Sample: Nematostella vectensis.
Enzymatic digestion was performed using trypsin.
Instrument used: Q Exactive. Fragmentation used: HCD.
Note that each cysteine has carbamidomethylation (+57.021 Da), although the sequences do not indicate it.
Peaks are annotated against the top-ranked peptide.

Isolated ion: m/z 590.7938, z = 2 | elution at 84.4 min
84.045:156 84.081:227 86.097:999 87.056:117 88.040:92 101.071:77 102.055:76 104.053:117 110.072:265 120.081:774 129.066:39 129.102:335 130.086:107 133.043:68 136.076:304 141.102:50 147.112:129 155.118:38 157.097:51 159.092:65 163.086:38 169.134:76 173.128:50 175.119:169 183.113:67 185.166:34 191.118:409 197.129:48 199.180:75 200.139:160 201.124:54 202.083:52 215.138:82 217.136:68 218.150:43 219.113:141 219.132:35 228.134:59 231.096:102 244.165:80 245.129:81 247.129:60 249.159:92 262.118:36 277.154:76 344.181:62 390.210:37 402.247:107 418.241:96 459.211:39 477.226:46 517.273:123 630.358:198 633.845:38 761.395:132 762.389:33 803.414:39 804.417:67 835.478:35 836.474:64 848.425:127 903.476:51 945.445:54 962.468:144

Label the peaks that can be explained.
175.119 y1, 402.247 y3, 517.273 y4, 630.358 y5, 761.395 y6, 848.425 y7, 962.468 y8, 219.113 b2, 945.445 y8-NH3, 191.118 a2, 200.139 int. NI-CO, 202.083 int. NS, 228.134 int. NI, 262.118 int. FN, 86.097 imm L/I, 87.056 imm N, 88.040 imm D, 104.053 imm M, 120.081 imm F

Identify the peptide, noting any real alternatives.
AFNSMLDNIR, 99%

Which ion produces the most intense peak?
mz=86.097; ion=imm L/I; description=the immonium ion of leucine or isoleucine